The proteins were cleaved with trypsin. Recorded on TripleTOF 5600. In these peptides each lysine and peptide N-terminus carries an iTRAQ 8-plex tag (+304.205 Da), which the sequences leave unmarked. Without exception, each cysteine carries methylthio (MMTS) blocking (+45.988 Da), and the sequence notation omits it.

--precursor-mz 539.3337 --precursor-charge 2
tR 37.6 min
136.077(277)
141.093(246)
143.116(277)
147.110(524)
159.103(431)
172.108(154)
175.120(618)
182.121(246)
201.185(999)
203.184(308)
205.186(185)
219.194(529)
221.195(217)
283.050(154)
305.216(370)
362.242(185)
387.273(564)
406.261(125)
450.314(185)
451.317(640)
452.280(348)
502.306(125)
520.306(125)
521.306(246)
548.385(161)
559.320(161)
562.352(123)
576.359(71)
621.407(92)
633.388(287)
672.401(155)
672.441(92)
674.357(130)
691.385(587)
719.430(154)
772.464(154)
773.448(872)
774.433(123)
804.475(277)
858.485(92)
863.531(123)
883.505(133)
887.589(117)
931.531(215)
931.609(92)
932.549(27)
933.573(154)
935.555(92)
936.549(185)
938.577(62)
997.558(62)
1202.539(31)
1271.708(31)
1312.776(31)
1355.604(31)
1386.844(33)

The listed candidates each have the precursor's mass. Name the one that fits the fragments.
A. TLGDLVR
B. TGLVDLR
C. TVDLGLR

Option A: TLGDLVR.

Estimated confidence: confident, 99%
Peak identities:
y_1 175.120
y_3 387.273
y_4 502.306
y_5 559.320
y_6 672.401
b_1 406.261
b_3 576.359
b_4 691.385
b_5 804.475